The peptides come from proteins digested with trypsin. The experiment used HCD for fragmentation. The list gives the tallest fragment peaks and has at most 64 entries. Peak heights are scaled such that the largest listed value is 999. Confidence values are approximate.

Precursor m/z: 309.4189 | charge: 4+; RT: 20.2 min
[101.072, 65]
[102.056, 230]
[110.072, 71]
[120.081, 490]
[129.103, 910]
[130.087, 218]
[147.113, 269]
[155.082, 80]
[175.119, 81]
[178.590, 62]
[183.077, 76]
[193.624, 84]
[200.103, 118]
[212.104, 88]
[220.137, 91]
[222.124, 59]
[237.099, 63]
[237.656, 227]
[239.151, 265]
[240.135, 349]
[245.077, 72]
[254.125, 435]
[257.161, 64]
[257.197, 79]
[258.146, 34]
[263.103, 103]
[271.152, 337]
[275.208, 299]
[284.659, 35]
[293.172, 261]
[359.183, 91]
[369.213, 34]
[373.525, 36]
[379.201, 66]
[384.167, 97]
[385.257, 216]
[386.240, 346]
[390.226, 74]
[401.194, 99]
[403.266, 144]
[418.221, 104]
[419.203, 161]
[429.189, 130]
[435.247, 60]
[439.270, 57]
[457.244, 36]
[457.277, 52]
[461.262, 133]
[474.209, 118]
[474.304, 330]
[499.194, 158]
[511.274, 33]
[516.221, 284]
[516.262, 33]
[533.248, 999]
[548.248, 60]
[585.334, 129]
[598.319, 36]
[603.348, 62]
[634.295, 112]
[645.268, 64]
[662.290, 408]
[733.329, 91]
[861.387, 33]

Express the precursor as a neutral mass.
1233.646 Da [(m/z − 1.00728) × 4].

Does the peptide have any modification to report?
No, nothing to report.

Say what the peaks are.
- int(NRFD), 533.25
- y1-18, 129.10
- imm(F), 120.08
- y3-17, 386.24
- y4, 474.30
- y2, 275.21
- y1, 147.11
- y5-18^2, 293.17
- imm(E), 102.06
- y4^2, 237.66
- y1-17, 130.09
- y3-18, 385.26
- int(RFD), 419.20
- y3, 403.27
- y5-18, 585.33
- int(NRF), 418.22
- y3-17^2, 193.62
- y2-18, 257.20
- y9^3, 379.20
- imm(Q), 101.07
- y5, 603.35
- int(RFDE), 548.25
- y4-17, 457.28
- int(EAQK), 457.24
- y8^2, 511.27

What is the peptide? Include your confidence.
VNRFDEAQKK
Posterior probability: 99%

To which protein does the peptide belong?
GPALPP motifs-containing protein 1 (GPALPP1, Q8IXQ4, Homo sapiens), residues 309 to 318 (not unique: other genes encoding it, 1).